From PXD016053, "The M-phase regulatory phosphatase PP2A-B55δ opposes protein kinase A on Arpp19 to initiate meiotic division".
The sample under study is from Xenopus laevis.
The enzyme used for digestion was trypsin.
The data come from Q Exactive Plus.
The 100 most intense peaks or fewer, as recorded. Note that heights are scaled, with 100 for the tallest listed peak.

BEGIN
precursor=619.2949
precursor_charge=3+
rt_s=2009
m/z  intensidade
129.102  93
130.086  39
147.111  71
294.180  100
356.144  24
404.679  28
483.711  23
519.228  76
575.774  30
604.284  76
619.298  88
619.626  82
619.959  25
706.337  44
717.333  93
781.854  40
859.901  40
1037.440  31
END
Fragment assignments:
147.111 y1
294.180 y2
706.337 y6
859.901 y15(2+)
404.679 b6(2+)
483.711 b8(2+)
1037.440 b9
519.228 b9(2+)
575.774 b10(2+)
604.284 b11(2+)
717.333 b13(2+)
781.854 b14(2+)
129.102 y1-H2O
130.086 y1-NH3
619.298 p(3+)
356.144 int. PEE
First choice: HFDRDHTGALGPEEFK - 0.99
PTMs: none | Elemental formula: C82H118N24O26 | Monoisotopic mass: 1854.8649 Da | Precursor error: -1.1 ppm | Explained intensity: 89% | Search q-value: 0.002 | Precursor neutral mass: 1854.863 Da | Peptide ends: one end was not made by the enzyme